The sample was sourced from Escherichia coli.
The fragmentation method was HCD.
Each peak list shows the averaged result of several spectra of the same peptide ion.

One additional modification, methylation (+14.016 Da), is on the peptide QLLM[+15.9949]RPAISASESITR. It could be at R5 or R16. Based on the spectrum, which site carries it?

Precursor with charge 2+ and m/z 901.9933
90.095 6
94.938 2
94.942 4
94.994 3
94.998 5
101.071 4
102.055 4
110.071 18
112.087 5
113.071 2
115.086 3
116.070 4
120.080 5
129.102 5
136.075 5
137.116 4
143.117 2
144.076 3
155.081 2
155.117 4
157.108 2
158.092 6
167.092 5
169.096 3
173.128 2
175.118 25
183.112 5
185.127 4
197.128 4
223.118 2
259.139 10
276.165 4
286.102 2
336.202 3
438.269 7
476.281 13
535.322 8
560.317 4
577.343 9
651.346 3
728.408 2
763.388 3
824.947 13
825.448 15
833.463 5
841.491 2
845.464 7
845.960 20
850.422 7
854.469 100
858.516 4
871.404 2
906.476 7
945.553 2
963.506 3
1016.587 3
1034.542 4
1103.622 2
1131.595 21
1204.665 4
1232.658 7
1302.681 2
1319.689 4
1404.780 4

A modification at R5 accounts for y(1) at 175.118, y(4) at 476.281 and y(11) at 1131.595, whereas one at R16 does not. So it is R5: QLLM[+15.9949]R[+14.0157]PAISASESITR.

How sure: secure, 99%
Annotated peaks:
101.07: a(1)
102.06: imm(E)
112.09: imm(R-NH3)
157.11: y(1)-H2O
158.09: y(1)-NH3
175.12: y(1)
259.14: y(2)-NH3
276.17: y(2)
438.27: b(4)-CH4SO
476.28: y(4)
763.39: y(7)
850.42: y(8)
963.51: y(9)
1034.54: y(10)
1131.60: y(11)